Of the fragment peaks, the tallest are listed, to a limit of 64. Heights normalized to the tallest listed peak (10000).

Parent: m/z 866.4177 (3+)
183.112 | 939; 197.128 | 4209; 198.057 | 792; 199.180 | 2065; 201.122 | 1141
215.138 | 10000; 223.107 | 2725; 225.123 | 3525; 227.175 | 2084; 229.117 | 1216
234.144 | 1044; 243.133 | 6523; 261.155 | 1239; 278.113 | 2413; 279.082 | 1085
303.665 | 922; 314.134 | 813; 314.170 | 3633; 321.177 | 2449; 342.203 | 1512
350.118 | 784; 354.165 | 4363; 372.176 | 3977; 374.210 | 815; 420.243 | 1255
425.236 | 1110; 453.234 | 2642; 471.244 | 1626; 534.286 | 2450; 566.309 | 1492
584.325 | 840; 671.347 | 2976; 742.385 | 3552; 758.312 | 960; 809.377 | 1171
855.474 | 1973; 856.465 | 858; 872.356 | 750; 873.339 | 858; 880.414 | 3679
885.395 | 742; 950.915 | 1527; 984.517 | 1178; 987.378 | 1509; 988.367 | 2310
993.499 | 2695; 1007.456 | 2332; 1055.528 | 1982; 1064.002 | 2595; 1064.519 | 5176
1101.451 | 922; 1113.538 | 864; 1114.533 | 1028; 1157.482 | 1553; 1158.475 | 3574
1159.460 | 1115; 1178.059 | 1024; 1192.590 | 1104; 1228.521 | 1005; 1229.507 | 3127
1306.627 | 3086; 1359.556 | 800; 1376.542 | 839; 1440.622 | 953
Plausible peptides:
1) ELEVLLM(+15.99)CNKSYCAEIAHNVSSK - 0.99
Calculated monoisotopic mass: 2596.2335 Da | Bond coverage: 13 of 22 | Precursor neutral mass: 2596.231 Da | Order not shown by the fragments: E1-L2, M7-A14, S22-K23
Identified fragments: 199.180 [LL-CO internal], 201.122 [EV-CO internal], 215.138 [a2], 225.123 [b2-H2O], 227.175 [LL internal], 229.117 [EV internal], 234.144 [y2], 243.133 [b2], 314.170 [AEI internal], 321.177 [y3], 342.203 [LEV internal], 354.165 [b3-H2O], 372.176 [b3], 374.210 [LLM(+15.99) internal], 420.243 [y4], 453.234 [b4-H2O], 471.244 [b4], 534.286 [y5], 566.309 [b5-H2O], 584.325 [b5], 671.347 [y6], 742.385 [y7], 855.474 [y8], 950.915 [y17^2], 984.517 [y9], 1007.456 [y18^2], 1064.002 [y19^2], 1113.538 [y20^2], 1178.059 [y21^2]

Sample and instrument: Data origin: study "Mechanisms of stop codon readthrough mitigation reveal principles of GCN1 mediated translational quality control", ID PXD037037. Organisms in this study: Caenorhabditis elegans and Homo sapiens. Enzyme: trypsin. Mass spectrometer Q Exactive HF, fragmentation HCD.